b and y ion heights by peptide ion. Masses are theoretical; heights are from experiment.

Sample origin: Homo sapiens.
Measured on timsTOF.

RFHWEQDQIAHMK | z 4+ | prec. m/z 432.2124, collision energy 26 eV
999.44 460 b7
884.42 599 b6
756.36 430 b5
627.32 270 b4
599.33 999 y5
500.23 779 b7^2
486.25 699 y4
442.71 519 b6^2
441.24 649 b3
415.21 460 y3

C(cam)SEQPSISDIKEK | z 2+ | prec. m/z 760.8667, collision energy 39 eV
1273.66 752 y11
1016.56 797 y9
832.48 101 y7
719.39 797 y6
689.26 382 b6
505.17 999 b4
377.11 842 b3

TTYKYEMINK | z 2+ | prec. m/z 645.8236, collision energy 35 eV
1144.53 104 b9
1088.54 200 y8
1030.49 191 b8
925.48 669 y7
917.41 530 b7
797.39 235 y6
786.37 426 b6
634.32 521 y5
505.28 391 y4
494.26 156 b4
374.24 999 y3
261.16 426 y2

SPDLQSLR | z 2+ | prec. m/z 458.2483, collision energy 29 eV
828.46 344 y7
741.38 288 b7
731.40 564 y6
616.38 711 y5
541.26 333 b5
503.29 412 y4
375.24 999 y3
288.20 293 y2